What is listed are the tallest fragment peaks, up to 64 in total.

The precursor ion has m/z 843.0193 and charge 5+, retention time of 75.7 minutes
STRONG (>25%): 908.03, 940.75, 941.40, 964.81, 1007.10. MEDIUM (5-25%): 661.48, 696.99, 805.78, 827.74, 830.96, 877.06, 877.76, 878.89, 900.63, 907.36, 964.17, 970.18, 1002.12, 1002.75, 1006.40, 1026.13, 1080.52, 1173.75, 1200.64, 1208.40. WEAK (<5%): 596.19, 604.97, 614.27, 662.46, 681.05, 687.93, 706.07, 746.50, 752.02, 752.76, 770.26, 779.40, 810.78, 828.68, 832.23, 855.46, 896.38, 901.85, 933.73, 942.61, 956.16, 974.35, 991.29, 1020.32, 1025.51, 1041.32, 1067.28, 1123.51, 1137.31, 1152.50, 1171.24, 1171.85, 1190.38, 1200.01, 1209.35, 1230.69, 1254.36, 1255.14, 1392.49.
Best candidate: TSFDYSGSEYAIAVPEREEVDIVDMEDIFKIPHLPAK
Est. probability: 90%
Chemical formula: C190H288N44O62S | Bonds covered: 6 of 36 | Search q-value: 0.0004
What each peak is: {"940.75": "y24+++", "964.17": "y25+++", "614.27": "b5", "974.35": "b9", "1208.40": "b11", "1392.49": "b13", "696.99": "b13++", "1173.75": "b21++", "596.19": "b5-H2O", "1190.38": "b11-H2O", "1002.12": "b18++ or y26+++", "1209.35": "b11 isotope"}

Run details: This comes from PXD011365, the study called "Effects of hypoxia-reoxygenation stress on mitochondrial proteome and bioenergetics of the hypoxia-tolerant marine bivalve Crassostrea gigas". The sample derives from Magallana gigas. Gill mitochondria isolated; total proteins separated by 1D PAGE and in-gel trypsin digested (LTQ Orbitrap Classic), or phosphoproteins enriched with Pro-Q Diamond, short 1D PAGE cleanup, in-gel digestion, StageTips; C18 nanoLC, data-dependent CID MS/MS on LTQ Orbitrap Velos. The sample: material: gill mitochondria. Digestion of the proteins employed trypsin. Peptide fragmentation: CID. Fragment m/z values are accurate only to about 0.5.